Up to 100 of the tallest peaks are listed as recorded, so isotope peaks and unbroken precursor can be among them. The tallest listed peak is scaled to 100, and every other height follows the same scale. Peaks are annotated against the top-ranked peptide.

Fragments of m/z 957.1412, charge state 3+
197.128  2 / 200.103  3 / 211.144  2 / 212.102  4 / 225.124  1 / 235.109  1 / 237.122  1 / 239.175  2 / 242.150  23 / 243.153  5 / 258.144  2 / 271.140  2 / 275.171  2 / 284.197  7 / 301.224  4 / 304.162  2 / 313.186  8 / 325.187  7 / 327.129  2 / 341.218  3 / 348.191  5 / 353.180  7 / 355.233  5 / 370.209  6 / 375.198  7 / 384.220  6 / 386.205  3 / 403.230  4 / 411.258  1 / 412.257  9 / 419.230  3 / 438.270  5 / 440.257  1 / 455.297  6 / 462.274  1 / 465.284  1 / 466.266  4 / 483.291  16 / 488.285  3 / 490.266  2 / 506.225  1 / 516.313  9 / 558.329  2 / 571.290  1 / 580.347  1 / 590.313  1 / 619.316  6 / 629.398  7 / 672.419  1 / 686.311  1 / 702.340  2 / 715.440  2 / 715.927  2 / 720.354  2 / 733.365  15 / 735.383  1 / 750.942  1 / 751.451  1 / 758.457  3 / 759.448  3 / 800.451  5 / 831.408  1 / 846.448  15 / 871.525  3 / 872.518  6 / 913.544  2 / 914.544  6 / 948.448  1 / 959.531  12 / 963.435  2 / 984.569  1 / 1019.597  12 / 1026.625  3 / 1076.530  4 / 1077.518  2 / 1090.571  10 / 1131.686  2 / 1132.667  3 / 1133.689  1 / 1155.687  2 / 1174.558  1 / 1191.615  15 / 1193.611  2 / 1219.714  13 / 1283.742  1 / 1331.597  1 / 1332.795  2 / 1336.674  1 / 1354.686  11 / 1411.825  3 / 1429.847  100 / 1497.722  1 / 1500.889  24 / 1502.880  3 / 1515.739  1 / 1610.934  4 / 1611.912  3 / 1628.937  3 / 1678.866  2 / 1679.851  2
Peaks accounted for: 304.162: y2, 325.187: int. PNL, 327.129: int. DPN, 341.218: int. LLN, 348.191: b3, 375.198: y3, 419.230: b4, 462.274: a5, 488.285: y4, 490.266: b5, 619.316: b6, 702.340: b7-H2O, 720.354: b7, 733.365: y6, 846.448: y7, 959.531: y8, 963.435: b9, 1076.530: b10, 1090.571: y9, 1191.615: y10, 1336.674: y11-H2O, 1354.686: y11, 1497.722: b14-H2O, 1515.739: b14, 1678.866: y14
Proposed sequence: AIYAAETENIDPNLYTMLLNMLAER, 99%
Modified residues: none
Chemical formula: C126H201N31O41S2
Error: -0.7 ppm
Explained intensity: 25%
Species: Nematostella vectensis
Neutral mass: 2868.402 Da
Order taken from the database: A1-Y3, E8-N9, P12-L14, N20-M21, E24-R25

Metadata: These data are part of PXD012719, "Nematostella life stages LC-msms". The sample originates from Nematostella vectensis. The digesting enzyme was trypsin. Recorded on Q Exactive. Peaks come from MaxQuant's processed lists, in which most multiply charged fragments are given as 1+.